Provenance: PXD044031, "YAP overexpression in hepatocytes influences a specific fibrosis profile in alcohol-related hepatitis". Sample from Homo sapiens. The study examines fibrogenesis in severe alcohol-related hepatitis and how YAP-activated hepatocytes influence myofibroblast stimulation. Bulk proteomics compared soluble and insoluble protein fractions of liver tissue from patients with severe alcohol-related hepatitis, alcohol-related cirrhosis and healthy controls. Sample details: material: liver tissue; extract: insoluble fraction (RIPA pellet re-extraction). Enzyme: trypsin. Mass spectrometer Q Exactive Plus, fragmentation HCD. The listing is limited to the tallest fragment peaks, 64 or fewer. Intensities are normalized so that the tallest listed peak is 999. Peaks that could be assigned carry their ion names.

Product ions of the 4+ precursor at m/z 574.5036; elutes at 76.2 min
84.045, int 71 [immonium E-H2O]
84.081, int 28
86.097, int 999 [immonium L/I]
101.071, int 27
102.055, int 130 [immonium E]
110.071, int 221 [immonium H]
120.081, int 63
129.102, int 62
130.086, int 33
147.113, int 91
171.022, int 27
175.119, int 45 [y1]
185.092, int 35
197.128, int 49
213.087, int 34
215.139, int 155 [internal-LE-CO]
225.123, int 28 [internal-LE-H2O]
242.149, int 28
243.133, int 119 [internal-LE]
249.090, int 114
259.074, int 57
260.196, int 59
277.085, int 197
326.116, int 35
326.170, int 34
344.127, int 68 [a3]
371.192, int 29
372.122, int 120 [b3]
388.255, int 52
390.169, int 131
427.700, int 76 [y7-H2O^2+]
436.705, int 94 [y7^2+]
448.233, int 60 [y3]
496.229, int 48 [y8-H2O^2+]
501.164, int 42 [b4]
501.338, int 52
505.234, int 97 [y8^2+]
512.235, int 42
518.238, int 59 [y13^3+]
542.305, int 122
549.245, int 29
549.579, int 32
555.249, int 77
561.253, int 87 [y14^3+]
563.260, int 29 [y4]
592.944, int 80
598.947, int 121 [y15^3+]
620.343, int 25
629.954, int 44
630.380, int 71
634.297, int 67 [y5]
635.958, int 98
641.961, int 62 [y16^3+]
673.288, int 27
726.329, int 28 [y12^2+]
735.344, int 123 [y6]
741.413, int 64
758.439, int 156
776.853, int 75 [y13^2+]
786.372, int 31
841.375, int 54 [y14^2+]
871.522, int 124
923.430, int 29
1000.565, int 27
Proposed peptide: C[+39.9949]DLELETNGRDHHTADLC[+57.0215]R, 70%
Measured neutral mass: 2293.985 Da